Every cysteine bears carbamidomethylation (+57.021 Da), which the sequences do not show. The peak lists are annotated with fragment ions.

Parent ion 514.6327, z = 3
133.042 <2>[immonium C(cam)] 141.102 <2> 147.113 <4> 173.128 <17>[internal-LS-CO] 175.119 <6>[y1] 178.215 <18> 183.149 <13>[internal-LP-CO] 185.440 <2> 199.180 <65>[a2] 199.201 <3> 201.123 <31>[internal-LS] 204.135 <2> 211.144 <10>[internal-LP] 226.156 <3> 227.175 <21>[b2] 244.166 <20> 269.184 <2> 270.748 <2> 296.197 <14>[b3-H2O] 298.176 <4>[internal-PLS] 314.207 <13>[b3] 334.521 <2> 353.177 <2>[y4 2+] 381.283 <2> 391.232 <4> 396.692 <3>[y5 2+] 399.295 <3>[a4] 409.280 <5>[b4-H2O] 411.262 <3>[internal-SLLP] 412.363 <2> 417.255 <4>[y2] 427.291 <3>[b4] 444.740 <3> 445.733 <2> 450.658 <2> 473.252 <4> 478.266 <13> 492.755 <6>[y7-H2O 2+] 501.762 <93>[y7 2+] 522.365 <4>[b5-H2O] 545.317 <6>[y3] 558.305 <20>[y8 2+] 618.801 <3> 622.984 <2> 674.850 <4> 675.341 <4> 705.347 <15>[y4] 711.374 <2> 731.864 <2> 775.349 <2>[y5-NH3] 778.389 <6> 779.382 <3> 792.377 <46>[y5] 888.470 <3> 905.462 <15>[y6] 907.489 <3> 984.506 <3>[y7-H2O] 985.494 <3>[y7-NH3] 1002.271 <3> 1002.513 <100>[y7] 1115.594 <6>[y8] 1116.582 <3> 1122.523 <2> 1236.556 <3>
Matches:
  LLSLLPLSCQK(gg)R (prob. 99%)
Mods: a diglycine remnant of ubiquitin on K11
Calculated mass: 1540.8759 Da
Intensity explained: 80%
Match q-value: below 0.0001
From protein: Sodium-dependent multivitamin transporter (SLC5A6, Q9Y289)
Protein positions: 569-580

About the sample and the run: The sample was taken from Homo sapiens. The sample: strain: HEK293T; material: cells; genotype: mysterin RING finger mutant (H4014N) overexpression; extract: K-ε-GG ubiquitin remnant peptide enrichment. Cleaved with trypsin. Fragmentation: HCD; instrument: Orbitrap Fusion Lumos.